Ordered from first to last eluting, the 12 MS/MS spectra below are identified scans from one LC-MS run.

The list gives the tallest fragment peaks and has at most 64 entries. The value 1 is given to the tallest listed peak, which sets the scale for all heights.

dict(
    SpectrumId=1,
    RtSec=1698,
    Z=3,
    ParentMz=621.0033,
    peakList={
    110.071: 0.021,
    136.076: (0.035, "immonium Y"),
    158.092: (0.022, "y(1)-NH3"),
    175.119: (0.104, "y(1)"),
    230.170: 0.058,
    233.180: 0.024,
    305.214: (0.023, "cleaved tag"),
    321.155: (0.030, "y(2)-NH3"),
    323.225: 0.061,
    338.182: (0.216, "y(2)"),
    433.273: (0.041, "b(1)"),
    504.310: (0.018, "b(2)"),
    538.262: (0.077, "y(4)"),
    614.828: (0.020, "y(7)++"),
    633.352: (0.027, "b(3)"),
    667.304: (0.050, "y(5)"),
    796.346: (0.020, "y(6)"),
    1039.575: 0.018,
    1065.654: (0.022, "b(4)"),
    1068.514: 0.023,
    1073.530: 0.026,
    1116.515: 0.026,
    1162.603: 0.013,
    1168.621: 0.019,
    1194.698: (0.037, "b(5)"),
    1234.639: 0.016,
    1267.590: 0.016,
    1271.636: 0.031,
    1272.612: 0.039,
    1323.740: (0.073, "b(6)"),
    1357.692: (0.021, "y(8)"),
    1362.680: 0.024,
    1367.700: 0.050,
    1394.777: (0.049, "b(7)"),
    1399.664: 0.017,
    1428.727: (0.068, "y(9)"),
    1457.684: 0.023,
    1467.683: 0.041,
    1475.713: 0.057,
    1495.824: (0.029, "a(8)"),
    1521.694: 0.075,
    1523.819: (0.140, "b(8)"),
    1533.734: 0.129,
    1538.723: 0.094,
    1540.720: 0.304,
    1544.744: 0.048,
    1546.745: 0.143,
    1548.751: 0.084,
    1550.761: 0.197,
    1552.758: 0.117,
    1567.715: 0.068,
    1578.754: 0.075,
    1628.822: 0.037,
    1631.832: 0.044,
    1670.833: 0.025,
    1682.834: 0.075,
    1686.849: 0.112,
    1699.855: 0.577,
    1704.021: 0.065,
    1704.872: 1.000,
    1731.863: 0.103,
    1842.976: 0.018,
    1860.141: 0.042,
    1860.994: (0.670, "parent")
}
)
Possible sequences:
1) (+304.21)-QAEK(+304.21)EEAEYR | almost certain, 99%
Monoisotopic mass: 1859.9874 Da
Explained intensity: 31%
Bonds covered: 9 of 9
Organism: Rattus norvegicus
Measured neutral mass: 1859.988 Da

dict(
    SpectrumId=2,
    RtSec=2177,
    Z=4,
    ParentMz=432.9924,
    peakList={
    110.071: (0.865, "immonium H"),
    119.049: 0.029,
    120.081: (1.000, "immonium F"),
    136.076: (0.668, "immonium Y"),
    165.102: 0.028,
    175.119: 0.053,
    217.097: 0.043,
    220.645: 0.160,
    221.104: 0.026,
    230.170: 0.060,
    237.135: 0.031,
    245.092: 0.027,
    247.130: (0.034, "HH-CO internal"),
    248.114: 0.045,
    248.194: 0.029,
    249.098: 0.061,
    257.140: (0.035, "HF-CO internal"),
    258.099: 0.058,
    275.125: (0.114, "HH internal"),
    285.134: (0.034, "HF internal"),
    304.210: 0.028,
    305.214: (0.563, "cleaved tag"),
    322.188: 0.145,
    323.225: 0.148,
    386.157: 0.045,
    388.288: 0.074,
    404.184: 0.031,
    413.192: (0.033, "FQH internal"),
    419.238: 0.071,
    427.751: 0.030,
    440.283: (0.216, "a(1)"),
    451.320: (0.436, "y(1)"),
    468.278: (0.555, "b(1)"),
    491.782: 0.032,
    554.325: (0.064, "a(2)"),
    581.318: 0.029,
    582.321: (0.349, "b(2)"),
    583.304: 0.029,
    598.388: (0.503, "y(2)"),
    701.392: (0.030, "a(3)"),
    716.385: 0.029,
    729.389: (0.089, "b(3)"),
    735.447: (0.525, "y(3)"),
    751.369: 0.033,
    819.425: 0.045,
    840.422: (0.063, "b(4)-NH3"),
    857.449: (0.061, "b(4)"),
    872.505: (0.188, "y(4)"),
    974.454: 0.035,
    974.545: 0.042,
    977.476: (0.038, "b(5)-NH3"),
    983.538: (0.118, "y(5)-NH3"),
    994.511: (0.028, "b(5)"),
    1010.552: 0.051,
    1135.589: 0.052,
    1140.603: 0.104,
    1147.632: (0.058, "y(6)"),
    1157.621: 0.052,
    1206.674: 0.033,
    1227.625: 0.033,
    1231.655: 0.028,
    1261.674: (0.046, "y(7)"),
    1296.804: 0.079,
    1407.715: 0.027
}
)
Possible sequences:
1) (+304.21)-YNFQHHFK(+304.21) | almost certain, 99%
Monoisotopic mass: 1727.9393 Da
Explained intensity: 77%
Bonds covered: 7 of 7
Organism: Rattus norvegicus
Measured neutral mass: 1727.940 Da

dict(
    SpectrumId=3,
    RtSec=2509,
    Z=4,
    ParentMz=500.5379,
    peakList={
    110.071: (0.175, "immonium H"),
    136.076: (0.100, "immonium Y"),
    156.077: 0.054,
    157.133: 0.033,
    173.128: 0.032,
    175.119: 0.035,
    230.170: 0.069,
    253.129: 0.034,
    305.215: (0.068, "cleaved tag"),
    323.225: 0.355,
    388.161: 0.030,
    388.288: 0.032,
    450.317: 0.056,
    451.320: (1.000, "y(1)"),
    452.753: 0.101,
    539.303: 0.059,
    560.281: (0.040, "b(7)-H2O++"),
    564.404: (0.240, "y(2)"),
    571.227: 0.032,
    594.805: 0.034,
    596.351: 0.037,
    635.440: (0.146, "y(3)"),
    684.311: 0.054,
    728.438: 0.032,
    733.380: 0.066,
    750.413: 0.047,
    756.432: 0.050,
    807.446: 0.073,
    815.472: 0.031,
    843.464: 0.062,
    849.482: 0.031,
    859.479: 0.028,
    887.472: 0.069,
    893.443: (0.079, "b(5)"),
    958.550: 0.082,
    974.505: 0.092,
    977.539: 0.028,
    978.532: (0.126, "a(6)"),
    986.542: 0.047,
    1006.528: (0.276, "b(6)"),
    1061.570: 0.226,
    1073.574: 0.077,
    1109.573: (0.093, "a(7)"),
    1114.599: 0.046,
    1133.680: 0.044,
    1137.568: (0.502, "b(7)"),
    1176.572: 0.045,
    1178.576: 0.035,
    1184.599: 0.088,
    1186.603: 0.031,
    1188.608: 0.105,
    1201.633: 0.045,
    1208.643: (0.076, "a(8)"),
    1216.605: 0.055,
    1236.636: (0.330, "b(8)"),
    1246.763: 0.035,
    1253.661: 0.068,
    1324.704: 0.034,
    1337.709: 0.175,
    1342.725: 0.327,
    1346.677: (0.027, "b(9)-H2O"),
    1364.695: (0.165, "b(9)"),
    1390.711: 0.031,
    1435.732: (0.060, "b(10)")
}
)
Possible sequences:
1) (+304.21)-YSHNSLMVQAIK(+304.21) | almost certain, 99%
Monoisotopic mass: 1998.1218 Da
Explained intensity: 52%
Bonds covered: 7 of 11
Organism: Rattus norvegicus
Measured neutral mass: 1998.122 Da

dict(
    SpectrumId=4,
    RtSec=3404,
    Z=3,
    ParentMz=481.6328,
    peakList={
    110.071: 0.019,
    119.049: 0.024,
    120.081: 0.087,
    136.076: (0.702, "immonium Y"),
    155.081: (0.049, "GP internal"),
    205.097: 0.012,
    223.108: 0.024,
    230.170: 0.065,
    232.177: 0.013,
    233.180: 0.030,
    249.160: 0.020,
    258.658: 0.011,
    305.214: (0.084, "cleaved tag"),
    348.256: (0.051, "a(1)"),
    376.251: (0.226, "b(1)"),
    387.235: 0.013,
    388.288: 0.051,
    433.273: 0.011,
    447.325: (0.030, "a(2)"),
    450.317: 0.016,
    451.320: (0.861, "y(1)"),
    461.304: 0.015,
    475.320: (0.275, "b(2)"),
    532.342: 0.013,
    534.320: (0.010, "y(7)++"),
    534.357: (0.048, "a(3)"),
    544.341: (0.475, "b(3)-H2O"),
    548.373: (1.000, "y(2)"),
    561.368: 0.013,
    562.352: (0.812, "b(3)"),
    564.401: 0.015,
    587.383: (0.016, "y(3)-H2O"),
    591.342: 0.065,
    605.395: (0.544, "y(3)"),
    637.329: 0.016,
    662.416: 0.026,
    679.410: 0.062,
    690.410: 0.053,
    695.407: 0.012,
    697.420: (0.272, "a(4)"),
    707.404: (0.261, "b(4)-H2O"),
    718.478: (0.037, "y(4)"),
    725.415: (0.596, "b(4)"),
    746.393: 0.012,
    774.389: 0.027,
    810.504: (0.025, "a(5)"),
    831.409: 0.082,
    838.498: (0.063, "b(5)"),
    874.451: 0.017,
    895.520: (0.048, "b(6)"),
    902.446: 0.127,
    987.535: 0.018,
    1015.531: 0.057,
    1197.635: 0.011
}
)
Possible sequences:
1) (+304.21)-AVSYLGPK(+304.21) | almost certain, 99%
Monoisotopic mass: 1441.8790 Da
Explained intensity: 86%
Bonds covered: 7 of 7
Organism: Rattus norvegicus
Measured neutral mass: 1441.877 Da

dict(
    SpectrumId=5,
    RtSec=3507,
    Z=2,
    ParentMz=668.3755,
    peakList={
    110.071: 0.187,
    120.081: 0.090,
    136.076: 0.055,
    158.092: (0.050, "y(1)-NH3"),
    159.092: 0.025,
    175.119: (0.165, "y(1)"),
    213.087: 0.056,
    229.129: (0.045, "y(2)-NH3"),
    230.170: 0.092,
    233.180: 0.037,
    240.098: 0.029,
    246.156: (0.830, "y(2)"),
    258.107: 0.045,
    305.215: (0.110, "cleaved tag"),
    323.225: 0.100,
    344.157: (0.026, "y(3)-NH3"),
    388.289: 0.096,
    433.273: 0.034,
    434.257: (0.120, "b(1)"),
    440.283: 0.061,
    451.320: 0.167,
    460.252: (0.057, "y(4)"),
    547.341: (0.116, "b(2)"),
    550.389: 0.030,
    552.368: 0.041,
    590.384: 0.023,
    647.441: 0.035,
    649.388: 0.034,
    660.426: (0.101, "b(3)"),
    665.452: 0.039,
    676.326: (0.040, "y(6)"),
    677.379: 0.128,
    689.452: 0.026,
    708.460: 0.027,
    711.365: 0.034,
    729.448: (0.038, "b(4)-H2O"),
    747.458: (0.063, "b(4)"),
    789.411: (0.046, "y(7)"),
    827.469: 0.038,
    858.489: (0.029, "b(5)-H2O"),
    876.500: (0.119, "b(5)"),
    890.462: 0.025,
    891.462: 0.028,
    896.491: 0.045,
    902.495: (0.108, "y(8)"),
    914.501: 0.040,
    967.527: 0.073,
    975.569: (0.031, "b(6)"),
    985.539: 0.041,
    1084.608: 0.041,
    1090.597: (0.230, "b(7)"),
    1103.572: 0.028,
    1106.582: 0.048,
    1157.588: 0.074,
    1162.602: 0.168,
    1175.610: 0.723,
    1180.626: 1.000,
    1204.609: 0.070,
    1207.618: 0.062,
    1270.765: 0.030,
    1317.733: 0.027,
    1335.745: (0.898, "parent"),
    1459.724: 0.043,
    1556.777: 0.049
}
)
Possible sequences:
1) (+304.21)-ELLSEVDAR | almost certain, 99%
Monoisotopic mass: 1334.7366 Da
Explained intensity: 44%
Bonds covered: 8 of 8
Organism: Rattus norvegicus
Measured neutral mass: 1334.736 Da
Likely interfering peptide: (+304.21)-LSHANSAVVLSAVK(+304.21), charge 3, m/z 668.74; its peaks: y(1) 451.320, y(2) 550.389, y(4) 708.460, b(5) 827.469, b(6) 914.501, b(7) 985.539, b(8) 1084.608

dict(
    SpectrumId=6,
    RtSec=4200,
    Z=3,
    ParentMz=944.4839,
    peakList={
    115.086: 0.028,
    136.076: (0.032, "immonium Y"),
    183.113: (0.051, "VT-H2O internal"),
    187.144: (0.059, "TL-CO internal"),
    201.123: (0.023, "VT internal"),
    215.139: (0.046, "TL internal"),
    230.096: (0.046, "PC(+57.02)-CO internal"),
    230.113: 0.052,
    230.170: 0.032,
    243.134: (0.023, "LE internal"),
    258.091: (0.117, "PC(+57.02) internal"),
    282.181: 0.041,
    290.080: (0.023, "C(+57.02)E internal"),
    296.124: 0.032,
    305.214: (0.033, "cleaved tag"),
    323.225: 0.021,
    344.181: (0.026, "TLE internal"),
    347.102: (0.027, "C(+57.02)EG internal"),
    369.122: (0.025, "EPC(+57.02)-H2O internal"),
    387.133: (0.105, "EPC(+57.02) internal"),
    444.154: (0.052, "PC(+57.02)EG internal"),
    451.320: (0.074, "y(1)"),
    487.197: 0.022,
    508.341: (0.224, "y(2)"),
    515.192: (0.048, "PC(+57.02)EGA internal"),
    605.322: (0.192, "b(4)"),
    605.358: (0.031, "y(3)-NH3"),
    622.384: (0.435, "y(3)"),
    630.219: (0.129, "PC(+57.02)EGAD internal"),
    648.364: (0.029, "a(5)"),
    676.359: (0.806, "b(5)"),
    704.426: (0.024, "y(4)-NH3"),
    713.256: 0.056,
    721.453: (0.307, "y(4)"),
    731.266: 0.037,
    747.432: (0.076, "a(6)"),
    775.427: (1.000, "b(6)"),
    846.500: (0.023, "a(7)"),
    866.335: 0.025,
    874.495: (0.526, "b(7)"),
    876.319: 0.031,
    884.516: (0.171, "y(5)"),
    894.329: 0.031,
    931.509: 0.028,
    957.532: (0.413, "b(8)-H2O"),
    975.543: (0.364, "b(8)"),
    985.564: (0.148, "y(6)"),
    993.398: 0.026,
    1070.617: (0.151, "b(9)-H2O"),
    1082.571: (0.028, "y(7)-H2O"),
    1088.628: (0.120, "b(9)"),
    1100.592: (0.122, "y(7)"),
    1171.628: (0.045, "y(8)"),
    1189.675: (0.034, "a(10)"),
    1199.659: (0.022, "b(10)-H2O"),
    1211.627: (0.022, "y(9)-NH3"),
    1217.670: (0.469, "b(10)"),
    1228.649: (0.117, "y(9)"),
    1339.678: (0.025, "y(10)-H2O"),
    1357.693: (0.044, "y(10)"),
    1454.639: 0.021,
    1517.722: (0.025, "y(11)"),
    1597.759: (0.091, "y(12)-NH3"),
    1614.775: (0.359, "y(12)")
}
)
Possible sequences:
1) (+304.21)-GGGEAVVTLEPC(+57.02)EGADTYVNGK(+304.21) | almost certain, 99%
Monoisotopic mass: 2830.4304 Da
Explained intensity: 94%
Bonds covered: 18 of 21
Organism: Rattus norvegicus
Measured neutral mass: 2830.430 Da

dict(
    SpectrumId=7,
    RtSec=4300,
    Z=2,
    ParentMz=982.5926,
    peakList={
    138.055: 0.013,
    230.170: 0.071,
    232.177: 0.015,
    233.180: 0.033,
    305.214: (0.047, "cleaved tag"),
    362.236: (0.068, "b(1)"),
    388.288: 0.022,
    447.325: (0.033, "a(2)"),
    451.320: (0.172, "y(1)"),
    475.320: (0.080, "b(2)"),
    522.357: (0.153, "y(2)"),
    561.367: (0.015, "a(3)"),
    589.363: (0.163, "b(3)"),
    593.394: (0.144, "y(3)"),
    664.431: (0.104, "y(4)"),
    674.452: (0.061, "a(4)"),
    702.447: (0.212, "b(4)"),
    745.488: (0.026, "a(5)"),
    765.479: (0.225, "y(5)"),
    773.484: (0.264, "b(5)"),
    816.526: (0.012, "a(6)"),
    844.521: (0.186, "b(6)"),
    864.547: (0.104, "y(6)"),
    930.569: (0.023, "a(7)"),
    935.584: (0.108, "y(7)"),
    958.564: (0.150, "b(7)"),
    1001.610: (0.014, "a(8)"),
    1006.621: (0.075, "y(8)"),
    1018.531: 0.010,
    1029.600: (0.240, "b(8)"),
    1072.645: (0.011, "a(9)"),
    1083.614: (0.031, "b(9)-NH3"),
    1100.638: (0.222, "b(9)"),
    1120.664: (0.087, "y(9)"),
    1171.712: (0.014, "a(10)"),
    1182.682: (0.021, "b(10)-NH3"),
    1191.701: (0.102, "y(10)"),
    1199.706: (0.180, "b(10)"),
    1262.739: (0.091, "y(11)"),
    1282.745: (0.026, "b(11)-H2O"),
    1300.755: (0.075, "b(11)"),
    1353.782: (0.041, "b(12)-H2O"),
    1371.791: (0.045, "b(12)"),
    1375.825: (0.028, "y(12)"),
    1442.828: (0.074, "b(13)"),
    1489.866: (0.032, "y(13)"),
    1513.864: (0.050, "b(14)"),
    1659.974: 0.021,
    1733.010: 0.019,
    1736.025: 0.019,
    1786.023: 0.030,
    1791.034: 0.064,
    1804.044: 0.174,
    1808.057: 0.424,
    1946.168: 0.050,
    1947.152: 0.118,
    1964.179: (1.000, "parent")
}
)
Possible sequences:
1) (+304.21)-GLNLAANAAVTAAAK(+304.21) | almost certain, 99%
Monoisotopic mass: 1963.1712 Da
Explained intensity: 82%
Bonds covered: 14 of 14
Measured neutral mass: 1963.171 Da

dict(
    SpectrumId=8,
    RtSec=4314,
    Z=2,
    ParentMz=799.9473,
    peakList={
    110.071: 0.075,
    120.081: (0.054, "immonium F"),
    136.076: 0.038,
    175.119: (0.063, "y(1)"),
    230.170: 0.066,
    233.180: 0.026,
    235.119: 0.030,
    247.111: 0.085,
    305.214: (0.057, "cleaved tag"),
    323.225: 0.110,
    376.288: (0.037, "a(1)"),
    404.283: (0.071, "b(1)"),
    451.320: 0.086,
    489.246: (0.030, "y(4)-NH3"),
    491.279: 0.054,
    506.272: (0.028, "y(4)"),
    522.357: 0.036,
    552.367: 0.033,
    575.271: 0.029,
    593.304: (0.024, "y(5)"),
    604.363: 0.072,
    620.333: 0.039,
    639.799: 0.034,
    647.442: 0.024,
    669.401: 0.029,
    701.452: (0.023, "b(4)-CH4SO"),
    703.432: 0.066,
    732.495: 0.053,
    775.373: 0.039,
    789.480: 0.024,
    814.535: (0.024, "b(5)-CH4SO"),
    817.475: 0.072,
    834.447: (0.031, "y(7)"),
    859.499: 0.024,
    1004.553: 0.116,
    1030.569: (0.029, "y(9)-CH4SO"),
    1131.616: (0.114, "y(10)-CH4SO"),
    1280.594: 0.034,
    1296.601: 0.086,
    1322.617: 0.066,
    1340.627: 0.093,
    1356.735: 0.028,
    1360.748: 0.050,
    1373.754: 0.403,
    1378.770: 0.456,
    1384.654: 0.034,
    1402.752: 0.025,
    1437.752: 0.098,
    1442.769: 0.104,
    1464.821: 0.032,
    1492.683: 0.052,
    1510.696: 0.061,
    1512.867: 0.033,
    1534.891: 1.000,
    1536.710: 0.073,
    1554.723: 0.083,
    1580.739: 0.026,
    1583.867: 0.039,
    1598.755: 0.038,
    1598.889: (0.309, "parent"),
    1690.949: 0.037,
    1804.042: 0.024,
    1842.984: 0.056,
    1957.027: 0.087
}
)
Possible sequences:
1) (+304.21)-VTM(+15.99)ILQSPSFR | highly likely, 90%
Monoisotopic mass: 1597.8823 Da
Explained intensity: 17%
Bonds covered: 5 of 10
Organism: Rattus norvegicus
Measured neutral mass: 1597.880 Da

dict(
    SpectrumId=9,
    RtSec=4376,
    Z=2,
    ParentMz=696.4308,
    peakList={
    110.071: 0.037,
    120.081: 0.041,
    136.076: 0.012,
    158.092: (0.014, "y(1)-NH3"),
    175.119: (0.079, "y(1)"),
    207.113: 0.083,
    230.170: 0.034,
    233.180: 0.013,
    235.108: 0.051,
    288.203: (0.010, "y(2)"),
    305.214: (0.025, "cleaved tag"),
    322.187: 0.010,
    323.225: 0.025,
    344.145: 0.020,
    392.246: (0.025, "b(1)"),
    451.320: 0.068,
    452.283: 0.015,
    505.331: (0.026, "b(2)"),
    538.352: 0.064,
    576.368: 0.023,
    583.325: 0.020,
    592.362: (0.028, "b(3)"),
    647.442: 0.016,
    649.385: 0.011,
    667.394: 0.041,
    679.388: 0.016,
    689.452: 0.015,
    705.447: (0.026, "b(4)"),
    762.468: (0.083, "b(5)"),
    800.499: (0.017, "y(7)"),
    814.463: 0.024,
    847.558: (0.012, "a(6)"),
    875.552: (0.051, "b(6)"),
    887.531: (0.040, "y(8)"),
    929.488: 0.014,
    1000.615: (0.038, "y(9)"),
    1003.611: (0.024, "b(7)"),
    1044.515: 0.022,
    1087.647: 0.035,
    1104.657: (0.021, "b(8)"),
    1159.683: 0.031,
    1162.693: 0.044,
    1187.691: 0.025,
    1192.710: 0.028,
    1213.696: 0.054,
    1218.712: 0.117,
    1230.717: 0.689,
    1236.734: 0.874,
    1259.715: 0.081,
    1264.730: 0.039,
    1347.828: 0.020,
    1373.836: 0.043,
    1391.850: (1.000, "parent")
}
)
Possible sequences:
1) (+304.21)-SLSLGLQTLR | highly likely, 90%
Monoisotopic mass: 1390.8469 Da
Explained intensity: 36%
Bonds covered: 9 of 9
Organism: Rattus norvegicus
Measured neutral mass: 1390.847 Da

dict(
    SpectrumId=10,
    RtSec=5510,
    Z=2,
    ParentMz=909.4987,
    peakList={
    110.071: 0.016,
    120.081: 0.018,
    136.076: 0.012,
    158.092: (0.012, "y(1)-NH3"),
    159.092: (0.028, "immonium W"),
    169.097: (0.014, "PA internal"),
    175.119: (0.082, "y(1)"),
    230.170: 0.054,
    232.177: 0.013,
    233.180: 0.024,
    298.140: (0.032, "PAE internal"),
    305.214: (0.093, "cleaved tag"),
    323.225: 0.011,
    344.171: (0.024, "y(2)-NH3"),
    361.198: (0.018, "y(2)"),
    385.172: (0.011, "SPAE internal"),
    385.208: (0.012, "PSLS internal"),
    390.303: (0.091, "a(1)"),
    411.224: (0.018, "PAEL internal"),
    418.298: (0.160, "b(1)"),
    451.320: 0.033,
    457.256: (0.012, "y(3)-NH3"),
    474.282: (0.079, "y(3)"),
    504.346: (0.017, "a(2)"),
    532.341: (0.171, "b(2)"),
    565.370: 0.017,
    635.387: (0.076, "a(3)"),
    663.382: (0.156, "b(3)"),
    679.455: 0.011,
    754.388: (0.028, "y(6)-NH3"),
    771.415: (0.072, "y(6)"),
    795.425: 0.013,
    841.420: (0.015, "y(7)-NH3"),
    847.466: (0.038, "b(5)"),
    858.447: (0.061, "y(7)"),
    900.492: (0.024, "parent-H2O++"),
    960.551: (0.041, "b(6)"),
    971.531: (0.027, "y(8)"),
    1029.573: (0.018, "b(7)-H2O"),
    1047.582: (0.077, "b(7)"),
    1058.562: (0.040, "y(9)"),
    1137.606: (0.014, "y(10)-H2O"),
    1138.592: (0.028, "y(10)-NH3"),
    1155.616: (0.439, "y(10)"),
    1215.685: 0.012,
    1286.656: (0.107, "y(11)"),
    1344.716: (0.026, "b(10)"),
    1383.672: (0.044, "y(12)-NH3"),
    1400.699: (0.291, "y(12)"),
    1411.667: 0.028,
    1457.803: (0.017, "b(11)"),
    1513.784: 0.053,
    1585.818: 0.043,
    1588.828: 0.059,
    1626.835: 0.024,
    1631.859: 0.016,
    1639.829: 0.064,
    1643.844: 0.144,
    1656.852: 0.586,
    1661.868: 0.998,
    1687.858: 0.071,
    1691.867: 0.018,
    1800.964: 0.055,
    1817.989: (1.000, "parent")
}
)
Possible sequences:
1) (+304.21)-INMPSLSPAELWR | almost certain, 99%
Monoisotopic mass: 1816.9830 Da
Explained intensity: 59%
Bonds covered: 10 of 12
Organism: Rattus norvegicus
Measured neutral mass: 1816.983 Da

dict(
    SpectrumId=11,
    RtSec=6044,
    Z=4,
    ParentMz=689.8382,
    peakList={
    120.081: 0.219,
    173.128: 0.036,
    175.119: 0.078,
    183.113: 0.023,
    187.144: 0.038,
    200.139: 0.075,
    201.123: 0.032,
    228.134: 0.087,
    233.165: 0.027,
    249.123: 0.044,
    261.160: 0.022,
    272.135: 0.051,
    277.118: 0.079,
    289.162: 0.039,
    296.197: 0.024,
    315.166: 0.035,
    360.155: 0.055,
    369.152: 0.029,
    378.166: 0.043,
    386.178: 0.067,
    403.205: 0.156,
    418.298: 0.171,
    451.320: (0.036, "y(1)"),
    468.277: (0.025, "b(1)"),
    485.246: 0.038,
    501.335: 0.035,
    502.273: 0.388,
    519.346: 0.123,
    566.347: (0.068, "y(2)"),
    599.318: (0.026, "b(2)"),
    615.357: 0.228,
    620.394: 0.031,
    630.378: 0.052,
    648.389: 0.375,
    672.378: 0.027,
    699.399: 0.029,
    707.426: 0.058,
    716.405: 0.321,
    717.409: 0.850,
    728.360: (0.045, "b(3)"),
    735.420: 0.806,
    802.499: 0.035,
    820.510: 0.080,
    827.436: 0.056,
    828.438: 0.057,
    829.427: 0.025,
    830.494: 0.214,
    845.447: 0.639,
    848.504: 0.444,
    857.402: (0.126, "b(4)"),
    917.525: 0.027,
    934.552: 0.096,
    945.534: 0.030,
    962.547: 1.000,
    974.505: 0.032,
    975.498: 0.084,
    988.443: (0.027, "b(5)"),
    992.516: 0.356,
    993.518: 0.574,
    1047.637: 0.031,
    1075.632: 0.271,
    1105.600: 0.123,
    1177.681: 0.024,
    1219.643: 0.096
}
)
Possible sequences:
1) (+304.21)-YMEEMADTADAIEMATLDK(+304.21) | highly likely, 90%
Monoisotopic mass: 2755.3252 Da
Explained intensity: 4%
Bonds covered: 7 of 18
Measured neutral mass: 2755.324 Da

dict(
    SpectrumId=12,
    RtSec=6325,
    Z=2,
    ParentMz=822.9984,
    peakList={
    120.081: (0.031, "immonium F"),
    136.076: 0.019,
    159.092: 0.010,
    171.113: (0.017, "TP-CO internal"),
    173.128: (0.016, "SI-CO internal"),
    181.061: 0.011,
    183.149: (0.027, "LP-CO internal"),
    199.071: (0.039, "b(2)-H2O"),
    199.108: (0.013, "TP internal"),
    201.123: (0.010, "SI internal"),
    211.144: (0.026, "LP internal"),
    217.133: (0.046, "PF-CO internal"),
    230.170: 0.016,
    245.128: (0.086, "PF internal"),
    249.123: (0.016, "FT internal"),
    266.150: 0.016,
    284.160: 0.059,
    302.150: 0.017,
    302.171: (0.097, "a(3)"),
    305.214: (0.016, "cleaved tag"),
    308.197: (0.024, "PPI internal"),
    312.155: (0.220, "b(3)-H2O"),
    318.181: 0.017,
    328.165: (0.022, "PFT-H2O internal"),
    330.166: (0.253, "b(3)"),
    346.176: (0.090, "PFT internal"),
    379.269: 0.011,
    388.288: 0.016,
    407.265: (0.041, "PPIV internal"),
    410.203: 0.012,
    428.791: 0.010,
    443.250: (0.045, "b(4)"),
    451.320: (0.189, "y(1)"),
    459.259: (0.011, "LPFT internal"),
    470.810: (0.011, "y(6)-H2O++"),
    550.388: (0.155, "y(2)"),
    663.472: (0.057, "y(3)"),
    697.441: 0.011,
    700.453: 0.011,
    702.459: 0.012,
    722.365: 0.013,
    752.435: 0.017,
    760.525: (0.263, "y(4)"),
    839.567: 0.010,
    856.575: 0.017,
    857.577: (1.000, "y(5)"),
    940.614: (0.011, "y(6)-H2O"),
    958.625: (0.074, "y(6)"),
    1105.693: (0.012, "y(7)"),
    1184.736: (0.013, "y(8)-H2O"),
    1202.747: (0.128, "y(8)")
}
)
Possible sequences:
1) (+42.01)-SSILPFTPPIVK(+304.21) | almost certain, 99%
Monoisotopic mass: 1643.9823 Da
Explained intensity: 91%
Bonds covered: 9 of 11
Organism: Rattus norvegicus
Measured neutral mass: 1643.982 Da

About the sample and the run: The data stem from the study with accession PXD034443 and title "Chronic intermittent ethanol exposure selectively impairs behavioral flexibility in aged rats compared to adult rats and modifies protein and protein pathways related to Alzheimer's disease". The sample originates from Rattus norvegicus. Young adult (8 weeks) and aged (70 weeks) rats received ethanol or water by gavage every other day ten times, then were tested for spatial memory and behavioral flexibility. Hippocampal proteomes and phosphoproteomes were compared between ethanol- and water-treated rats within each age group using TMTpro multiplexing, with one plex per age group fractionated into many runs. The sample: material: hippocampus; time: young adult (8 weeks old at start); tmt mix: ethanol gavage and water gavage rats; fraction: 15. Enzymatic digestion was performed using trypsin. Instrument: Q Exactive HF.